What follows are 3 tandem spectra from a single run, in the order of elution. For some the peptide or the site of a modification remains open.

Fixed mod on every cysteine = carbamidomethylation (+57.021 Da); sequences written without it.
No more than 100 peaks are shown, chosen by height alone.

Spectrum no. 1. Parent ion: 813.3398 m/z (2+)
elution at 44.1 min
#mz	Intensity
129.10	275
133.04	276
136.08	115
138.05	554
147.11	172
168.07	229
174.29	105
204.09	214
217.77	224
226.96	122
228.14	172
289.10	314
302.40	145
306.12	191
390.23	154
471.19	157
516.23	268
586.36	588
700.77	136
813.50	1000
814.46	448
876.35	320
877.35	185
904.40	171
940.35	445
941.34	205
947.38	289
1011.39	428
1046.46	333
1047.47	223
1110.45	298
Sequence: AGCQVVAPSDMM[+31.9898]DGR
ID confidence: 0.20
Alternatives: AGCQVVAPSDM[+31.9898]MDGR (0.15)
Peak annotations (best match):
m/z 940.35: y8
m/z 1011.39: y9
m/z 289.10: b3
m/z 1110.45: y10
m/z 133.04: C(cam) immonium
m/z 516.23: b5

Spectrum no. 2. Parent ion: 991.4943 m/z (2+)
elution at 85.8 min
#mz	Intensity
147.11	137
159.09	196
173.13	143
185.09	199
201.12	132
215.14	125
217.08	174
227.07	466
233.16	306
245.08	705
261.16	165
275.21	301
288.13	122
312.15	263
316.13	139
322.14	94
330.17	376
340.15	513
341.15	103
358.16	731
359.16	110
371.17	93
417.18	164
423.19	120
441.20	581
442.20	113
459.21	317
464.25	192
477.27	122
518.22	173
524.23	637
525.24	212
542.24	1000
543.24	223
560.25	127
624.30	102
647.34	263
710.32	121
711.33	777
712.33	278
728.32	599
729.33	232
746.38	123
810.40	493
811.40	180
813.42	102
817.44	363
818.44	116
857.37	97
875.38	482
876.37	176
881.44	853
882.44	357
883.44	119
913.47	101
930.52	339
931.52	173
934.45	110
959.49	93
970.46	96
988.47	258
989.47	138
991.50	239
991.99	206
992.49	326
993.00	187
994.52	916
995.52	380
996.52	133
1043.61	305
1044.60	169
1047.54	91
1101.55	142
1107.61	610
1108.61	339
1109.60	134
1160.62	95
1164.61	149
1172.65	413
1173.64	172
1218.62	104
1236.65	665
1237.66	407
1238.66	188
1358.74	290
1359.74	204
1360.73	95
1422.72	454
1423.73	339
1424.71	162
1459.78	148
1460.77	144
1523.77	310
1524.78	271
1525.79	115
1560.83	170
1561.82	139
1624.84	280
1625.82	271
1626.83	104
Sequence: [+42.0106]-DSITTWEILAVSM[+15.9949]SDKK
ID confidence: 0.85
Alternatives: n/a
Elemental formula: C86H140N20O31S; Theoretical neutral mass: 1980.9714 Da; Backbone bonds with an ion: 14 of 16; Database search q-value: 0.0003; Species: Homo sapiens
Peak annotations:
m/z 542.24: b5-H2O
m/z 994.52: y9
m/z 881.44: y8
m/z 711.33: y6
m/z 358.16: b3
m/z 245.08: b2
m/z 1236.65: y11
m/z 1107.61: y10
m/z 728.32: b6-H2O
m/z 441.20: b4-H2O
m/z 340.15: b3-H2O
m/z 810.40: y7
m/z 875.38: b7
m/z 227.07: b2-H2O
m/z 1422.72: y12
m/z 1172.65: y11-CH4SO
m/z 1237.66: y11 13C
m/z 995.52: y9 13C
m/z 330.17: a3
m/z 817.44: y8-CH4SO
m/z 882.44: y8 13C
m/z 1423.73: y12 13C
m/z 930.52: y9-CH4SO
m/z 1108.61: y10 13C
m/z 459.21: b4
m/z 1523.77: y13
m/z 1043.61: y10-CH4SO
m/z 275.21: y2
m/z 1358.74: y12-CH4SO
m/z 1624.84: y14
m/z 712.33: y6 13C
m/z 1524.78: y13 13C
m/z 647.34: y6-CH4SO
m/z 988.47: b8
m/z 729.33: b6-H2O 13C
m/z 543.24: b5-H2O 13C
m/z 1359.74: y12-CH4SO 13C
m/z 159.09: W immonium
m/z 1238.66: y11 13C2
m/z 811.40: y7 13C
m/z 876.37: b7 13C
m/z 217.08: a2
m/z 931.52: y9-CH4SO 13C
m/z 1173.64: y11-CH4SO 13C
m/z 1560.83: y14-CH4SO
m/z 417.18: int TWE
m/z 1459.78: y13-CH4SO
m/z 1460.77: y13-CH4SO 13C
m/z 173.13: int SI-CO
m/z 1101.55: b9
m/z 316.13: int WE
m/z 989.47: b8 13C
m/z 147.11: y1
m/z 996.52: y9 13C2
m/z 201.12: int SI
m/z 560.25: b5
m/z 215.14: int IT
m/z 288.13: int TW
m/z 477.27: y4
m/z 883.44: y8 13C2
m/z 1525.79: y13 13C2
m/z 442.20: b4-H2O 13C
m/z 359.16: b3 13C
m/z 1218.62: y11-H2O
m/z 341.15: b3-H2O 13C
m/z 624.30: y5
m/z 857.37: b7-H2O
m/z 970.46: b8-H2O
m/z 1360.73: y12-CH4SO 13C2
m/z 959.49: parent-CH4SO++

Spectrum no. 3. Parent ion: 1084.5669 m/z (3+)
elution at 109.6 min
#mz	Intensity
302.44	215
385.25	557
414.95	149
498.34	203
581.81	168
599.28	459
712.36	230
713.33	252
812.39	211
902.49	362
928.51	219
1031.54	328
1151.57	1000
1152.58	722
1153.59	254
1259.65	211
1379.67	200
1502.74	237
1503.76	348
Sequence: KAGACLLLTVLDYDTLGADDLEGEAFLPLR at M+2
ID confidence: 0.60
Alternatives: n/a
Peak annotations:
m/z 385.25: y3
m/z 902.49: y8
m/z 1031.54: y9
m/z 1502.74: y14
m/z 928.51: b9
m/z 1259.65: y11
m/z 498.34: y4

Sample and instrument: The sample derives from Homo sapiens. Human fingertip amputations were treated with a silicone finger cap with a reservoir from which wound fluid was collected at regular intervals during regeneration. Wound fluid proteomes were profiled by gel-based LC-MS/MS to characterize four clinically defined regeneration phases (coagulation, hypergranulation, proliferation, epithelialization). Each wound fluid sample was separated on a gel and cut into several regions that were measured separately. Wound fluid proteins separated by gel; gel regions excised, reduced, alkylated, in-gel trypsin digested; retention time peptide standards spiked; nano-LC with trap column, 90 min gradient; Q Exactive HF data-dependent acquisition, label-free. Sample conditions: material: wound fluid; clinical group: fingertip amputation wound; treatment: silicone finger cap. enzyme=trypsin. The mass spectrometer was Q Exactive HF.